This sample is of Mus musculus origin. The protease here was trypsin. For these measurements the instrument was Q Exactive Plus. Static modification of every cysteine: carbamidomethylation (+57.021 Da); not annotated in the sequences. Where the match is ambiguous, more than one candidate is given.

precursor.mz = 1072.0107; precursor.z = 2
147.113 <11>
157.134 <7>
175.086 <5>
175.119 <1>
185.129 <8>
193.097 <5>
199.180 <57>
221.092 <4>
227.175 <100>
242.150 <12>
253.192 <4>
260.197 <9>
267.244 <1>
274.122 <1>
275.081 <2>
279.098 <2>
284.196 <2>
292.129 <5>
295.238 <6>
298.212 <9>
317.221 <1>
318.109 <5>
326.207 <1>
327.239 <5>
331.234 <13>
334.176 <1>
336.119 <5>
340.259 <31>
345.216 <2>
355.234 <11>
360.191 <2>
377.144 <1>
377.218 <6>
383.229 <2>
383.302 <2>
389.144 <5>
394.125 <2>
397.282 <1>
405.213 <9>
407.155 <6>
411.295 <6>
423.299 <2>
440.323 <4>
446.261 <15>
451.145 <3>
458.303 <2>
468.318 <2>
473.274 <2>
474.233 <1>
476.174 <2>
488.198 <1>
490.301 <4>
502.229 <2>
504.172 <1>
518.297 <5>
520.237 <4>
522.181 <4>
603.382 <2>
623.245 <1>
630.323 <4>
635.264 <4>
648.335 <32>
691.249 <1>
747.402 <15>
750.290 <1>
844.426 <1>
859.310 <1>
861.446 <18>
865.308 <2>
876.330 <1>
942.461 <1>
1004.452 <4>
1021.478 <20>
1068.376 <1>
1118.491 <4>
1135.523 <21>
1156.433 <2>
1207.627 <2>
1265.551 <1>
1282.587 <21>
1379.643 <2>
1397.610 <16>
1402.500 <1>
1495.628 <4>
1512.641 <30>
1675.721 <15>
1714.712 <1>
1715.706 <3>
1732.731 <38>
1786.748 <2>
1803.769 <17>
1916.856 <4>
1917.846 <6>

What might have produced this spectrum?
1) LLLAGYDDFNCNVW[+15.9949]DALK: 90%

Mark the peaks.
147.11 is y1 | 260.20 is y2 | 331.23 is y3 | 446.26 is y4 | 648.34 is y5 | 747.40 is y6 | 1021.48 is y8 | 1135.52 is y9 | 1397.61 is y11 | 1512.64 is y12 | 1675.72 is y13 | 1732.73 is y14 | 1803.77 is y15 | 1916.86 is y16 | 227.18 is b2 | 340.26 is b3 | 411.30 is b4 | 468.32 is b5 | 861.45 is b8 | 1282.59 is b11 | 630.32 is y5-H2O | 844.43 is y7-NH3 | 1004.45 is y8-NH3 | 1118.49 is y9-NH3 | 1495.63 is y12-NH3 | 1714.71 is y14-H2O | 1715.71 is y14-NH3 | 1786.75 is y15-NH3 | 1265.55 is b11-NH3 | 199.18 is a2 | 383.30 is a4 | 440.32 is a5 | 157.13 is internal LA-CO | 185.13 is internal LA | 193.10 is internal GY-CO | 221.09 is internal GY | 242.15 is internal LAG | 275.08 is internal NC | 279.10 is internal YD | 292.13 is internal AGY | 298.21 is internal LLA | 318.11 is internal W[+15.9949]D | 336.12 is internal GYD | 355.23 is internal LLAG | 377.14 is internal DFN | 389.14 is internal W[+15.9949]DA | 394.13 is internal YDD | 405.21 is internal LAGY | 407.16 is internal AGYD | 451.15 is internal GYDD | 502.23 is internal W[+15.9949]DAL | 1917.85 is y16 isotope

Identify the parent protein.
Guanine nucleotide-binding protein G(I)/G(S)/G(T) subunit beta-1 (Gnb1, P62874), residues 284 to 301.